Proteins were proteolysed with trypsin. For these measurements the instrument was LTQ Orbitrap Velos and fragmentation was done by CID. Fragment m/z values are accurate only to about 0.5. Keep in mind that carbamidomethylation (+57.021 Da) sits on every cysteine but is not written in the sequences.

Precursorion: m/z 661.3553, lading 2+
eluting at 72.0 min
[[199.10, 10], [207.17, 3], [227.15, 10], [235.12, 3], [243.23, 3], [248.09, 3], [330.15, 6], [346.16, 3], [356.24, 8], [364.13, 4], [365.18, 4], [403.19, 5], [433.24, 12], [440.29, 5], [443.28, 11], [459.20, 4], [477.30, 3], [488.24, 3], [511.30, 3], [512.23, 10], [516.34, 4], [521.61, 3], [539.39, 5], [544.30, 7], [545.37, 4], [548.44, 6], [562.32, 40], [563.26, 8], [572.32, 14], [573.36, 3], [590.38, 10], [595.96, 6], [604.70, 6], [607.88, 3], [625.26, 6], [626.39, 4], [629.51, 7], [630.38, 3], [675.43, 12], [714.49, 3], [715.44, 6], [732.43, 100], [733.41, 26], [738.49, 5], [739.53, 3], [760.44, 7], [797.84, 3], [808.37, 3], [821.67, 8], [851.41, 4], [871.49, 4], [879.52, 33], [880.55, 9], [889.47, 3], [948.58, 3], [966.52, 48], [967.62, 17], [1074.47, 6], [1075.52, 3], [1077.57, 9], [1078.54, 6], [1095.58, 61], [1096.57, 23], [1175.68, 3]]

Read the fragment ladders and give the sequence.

Taking the precursor at m/z 661.3553 with its charge of 2+, we get a neutral mass of 1320.696 Da.

y series read C-terminus first; origin at water plus a proton (19.018):
y2 248.09: +229.07 = a gap consistent with D + N, or K/Q + T
y4 433.24: +185.15 = a gap consistent with A + N, or G + K/Q
y5 562.32: +129.08 = E
y6 675.43: +113.11 = L/I
y7 732.43: +57.00 = G
y8 879.52: +147.09 = F
y9 966.52: +87.00 = S
y10 1095.58: +129.06 = E
Last y ion to MH+: 226.12 = a gap consistent with E + P, or L/I + L/I

b ladder from the N-terminus, baseline proton = 1.007:
b2 227.15: +226.14 = a gap consistent with E + P, or L/I + L/I
b3 356.24: +129.09 = E
b4 443.28: +87.04 = S
b5 590.38: +147.10 = F
b7 760.44: +170.06 = a gap consistent with A + V, or G + L/I
b8 889.47: +129.03 = E
b10 1074.47: +185.00 = a gap consistent with A + N, or G + K/Q
b11 1175.68: +101.21 = T
What is left from the last b ion to MH+ less water: 128.01 = K/Q

Partial sequence: <226.14>ESFGLE<185.00>T(K/Q). I and L are not distinguished.

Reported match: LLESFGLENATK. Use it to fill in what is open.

226.14: LL, 226.168 by calculation
185.00: NA, 185.080 by calculation
Whole peptide: calculated 1320.693 Da, measured 1320.696.

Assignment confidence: 0.99
Ion assignments: a2 199.10, b2 227.15, y2 248.09, b3 356.24, y4 433.24, y8(2+) 440.29, b4 443.28, y5-H2O 544.30, y10(2+) 548.44, y5 562.32, y5 iso1 563.26, b5-H2O 572.32, b5 590.38, y6 675.43, y7-H2O 714.49, y7-NH3 715.44, y7 732.43, y7 iso1 733.41, b7 760.44, b8-H2O 871.49, y8 879.52, y8 iso1 880.55, b8 889.47, y9-H2O 948.58, y9 966.52, y9 iso1 967.62, b10 1074.47, b10 iso1 1075.52, y10-H2O 1077.57, y10 1095.58, y10 iso1 1096.57, b11 1175.68